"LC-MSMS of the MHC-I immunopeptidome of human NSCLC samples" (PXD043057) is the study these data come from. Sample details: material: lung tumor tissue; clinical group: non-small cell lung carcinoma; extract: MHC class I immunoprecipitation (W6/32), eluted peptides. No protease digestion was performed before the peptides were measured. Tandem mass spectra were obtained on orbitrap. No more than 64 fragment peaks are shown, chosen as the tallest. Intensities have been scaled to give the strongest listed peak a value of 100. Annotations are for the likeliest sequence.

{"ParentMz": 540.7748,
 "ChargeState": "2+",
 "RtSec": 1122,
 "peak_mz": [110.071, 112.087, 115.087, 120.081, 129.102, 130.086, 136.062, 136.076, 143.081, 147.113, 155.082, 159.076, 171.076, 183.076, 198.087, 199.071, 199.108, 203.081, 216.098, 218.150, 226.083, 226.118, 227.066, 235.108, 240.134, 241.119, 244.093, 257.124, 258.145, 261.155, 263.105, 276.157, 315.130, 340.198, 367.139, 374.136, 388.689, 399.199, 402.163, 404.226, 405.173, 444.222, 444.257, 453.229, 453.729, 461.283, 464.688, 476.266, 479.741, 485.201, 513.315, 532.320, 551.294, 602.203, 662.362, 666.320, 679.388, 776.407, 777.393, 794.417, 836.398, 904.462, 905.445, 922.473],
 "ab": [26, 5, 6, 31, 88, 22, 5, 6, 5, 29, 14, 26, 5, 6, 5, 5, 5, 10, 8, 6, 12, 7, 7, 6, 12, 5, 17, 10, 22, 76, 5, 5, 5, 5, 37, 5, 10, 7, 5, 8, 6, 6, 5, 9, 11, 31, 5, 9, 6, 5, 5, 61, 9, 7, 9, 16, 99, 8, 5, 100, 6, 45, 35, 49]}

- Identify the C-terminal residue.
  K, that is, lysine.

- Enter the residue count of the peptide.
  A total of 10 residues.

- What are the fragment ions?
  112.09: imm R-NH3
120.08: imm F
129.10: y1-H2O
130.09: y1-NH3
147.11: y1
159.08: b2
216.10: int. QD-CO
218.15: y2
235.11: int. DF-CO
244.09: int. QD
263.11: int. DF
315.13: int. AQD
340.20: y6 2+
402.16: b4
444.26: y4-NH3
453.23: y8-NH3 2+
461.28: y4
532.32: y5
662.36: y6-NH3
679.39: y6
776.41: y7-H2O
777.39: y7-NH3
794.42: y7
904.46: y8-H2O
905.45: y8-NH3
922.47: y8

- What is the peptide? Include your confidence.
  SAQDFASRAK (prob. 99%)

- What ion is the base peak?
  The annotation at m/z 794.417 is y7, which stands for the last 7 residues (DFASRAK), charge 1+.

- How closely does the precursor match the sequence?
  Theory gives m/z 540.7753; the error is then -0.9 ppm.